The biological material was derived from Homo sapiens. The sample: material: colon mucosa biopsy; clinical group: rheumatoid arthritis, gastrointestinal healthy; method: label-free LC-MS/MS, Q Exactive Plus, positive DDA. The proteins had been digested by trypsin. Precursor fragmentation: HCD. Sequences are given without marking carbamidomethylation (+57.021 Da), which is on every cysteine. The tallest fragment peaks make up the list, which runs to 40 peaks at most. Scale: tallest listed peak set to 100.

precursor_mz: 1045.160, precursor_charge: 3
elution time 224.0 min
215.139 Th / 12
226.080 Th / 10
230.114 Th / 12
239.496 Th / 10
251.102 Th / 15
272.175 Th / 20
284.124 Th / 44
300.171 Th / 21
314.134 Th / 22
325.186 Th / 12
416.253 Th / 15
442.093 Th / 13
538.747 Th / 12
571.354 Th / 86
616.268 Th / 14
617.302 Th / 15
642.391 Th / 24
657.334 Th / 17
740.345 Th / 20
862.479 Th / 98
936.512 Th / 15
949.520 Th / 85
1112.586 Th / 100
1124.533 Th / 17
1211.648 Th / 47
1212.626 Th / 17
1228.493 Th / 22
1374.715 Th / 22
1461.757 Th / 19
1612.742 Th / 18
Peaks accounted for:
ion	m/z
y5	571.354
y6 +A	642.391
y8 +GY	862.479
y9 +S	949.520
y10 +Y	1112.586
y11 +V	1211.648
y12 +Y	1374.715
y13 +S	1461.757
b2 +LW	300.171
b10-17	1228.493
a2	272.175
SY internal	251.102
PTD internal	314.134
Candidate peptides:
1. LWMDDVNEQNPTDISYVYSGYAPLSVR selected as M+1, probability 60%
2. LWMDDVN[+0.9840]EQNPTDISYVYSGYAPLSVR, probability 15%
3. LWMDDVNEQN[+0.9840]PTDISYVYSGYAPLSVR, probability 10%
4. LWMDDVNEQ[+0.9840]NPTDISYVYSGYAPLSVR, probability 5%
Protein: Vacuolar protein sorting-associated protein 33A (VPS33A, Q96AX1); Protein's organism: Homo sapiens; Observed mass: 3132.458 Da (M+1 peak)